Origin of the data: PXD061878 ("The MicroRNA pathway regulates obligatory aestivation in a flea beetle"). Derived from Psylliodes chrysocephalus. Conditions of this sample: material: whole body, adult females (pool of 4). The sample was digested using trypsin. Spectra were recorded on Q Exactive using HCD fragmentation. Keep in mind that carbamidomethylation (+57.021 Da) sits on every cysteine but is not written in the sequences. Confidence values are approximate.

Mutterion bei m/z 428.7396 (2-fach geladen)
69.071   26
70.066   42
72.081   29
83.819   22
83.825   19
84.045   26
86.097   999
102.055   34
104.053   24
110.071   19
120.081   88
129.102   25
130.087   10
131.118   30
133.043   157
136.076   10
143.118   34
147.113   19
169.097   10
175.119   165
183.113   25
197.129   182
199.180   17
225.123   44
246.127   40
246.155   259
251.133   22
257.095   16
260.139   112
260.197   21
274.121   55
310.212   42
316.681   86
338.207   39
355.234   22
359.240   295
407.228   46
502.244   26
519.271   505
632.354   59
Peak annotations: a1+ 84.045; imm L/I 86.097; imm C(cam) 133.043; y1+ 175.119; a2+ 197.129; b2+ 225.123; int. IC-CO 246.127; y2+ 246.155; y4++ 260.139; int. IC 274.121; a3+ 310.212; y5++ 316.681; b3+ 338.207; y3+ 359.240; y4-NH3+ 502.244; y4+ 519.271; y5+ 632.354
First choice: [Gln->pyro-Glu]-QLICLAR
Est. probability: 0.90
Other possibilities: [Gln->pyro-Glu]-QLLCLAR (prob. 0.05)
The sequence fits with Ile and with Leu.
Modifications: cyclisation to pyroglutamate on the N-terminus | Error: +1.2 ppm | Backbone bonds with an ion: 5 of 6 | Observed mass: 855.465 Da | Order taken from the database: Q1-L2